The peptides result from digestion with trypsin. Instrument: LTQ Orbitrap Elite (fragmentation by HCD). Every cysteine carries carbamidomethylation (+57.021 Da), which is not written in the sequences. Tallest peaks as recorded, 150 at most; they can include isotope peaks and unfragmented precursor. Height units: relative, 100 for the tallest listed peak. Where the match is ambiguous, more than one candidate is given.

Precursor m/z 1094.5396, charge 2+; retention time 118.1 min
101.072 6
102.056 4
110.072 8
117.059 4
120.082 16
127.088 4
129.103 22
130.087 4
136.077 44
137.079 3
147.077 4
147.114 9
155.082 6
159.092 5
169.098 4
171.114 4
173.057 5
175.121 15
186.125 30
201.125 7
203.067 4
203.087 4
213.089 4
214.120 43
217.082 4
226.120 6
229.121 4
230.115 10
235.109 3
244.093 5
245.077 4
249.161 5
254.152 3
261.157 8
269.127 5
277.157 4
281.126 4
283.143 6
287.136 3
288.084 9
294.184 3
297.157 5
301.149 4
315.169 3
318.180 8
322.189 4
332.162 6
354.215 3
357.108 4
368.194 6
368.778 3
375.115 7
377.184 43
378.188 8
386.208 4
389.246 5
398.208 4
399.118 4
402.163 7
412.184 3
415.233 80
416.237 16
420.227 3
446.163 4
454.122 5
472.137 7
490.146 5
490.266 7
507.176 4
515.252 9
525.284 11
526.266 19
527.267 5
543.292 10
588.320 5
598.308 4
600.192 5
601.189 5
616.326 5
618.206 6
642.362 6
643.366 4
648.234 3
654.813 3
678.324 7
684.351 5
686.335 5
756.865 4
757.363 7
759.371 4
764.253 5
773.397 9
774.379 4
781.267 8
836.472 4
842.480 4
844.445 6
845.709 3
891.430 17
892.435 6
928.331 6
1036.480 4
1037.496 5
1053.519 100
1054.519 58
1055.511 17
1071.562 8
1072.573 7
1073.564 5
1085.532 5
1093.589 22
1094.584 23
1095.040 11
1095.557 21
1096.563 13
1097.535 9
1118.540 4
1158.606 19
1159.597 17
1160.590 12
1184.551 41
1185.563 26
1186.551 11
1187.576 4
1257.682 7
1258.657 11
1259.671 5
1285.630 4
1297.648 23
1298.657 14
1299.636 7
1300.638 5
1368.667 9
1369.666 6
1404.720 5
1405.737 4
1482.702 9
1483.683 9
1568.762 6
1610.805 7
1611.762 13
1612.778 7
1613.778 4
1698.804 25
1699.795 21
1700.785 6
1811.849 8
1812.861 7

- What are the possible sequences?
  NVYISENALMPAQANSYFR
Estimated probability: 0.90

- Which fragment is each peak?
  * 1053.519 = y9
* 1054.519 = y9 isotope
* 136.077 = immonium Y
* 377.184 = b3
* 214.120 = b2
* 1184.551 = y10
* 186.125 = a2
* 1185.563 = y10 isotope
* 1698.804 = y15
* 1297.648 = y11
* 1699.795 = y15 isotope
* 891.430 = b8
* 120.082 = immonium F
* 175.121 = y1
* 1298.657 = y11 isotope
* 1611.762 = y14
* 1368.667 = y12
* 1482.702 = y13
* 378.188 = b3 isotope
* 1811.849 = y16
* 201.125 = int. IS
* 1812.861 = y16 isotope
* 490.266 = b4
* 757.363 = y6
* 1612.778 = y14 isotope
* 402.163 = int. SENA
* 1700.785 = y15 2nd isotope
* 892.435 = b8 isotope
* 101.072 = immonium Q
* 368.194 = int. PAQA
* 1369.666 = y12 isotope
* 297.157 = int. PAQ
* 1037.496 = y18++
* 686.335 = y5
* 244.093 = int. EN
* 1085.532 = precursor-H2O++
* 249.161 = int. YI-CO
* 1613.778 = y14 2nd isotope
* 322.189 = y2
* 1036.480 = y9-NH3
* 1285.630 = b12-H2O
* 169.098 = int. PA
* 1118.540 = b10-NH3
* 102.056 = immonium E
* 217.082 = int. SE
* 277.157 = int. YI
* 137.079 = immonium Y isotope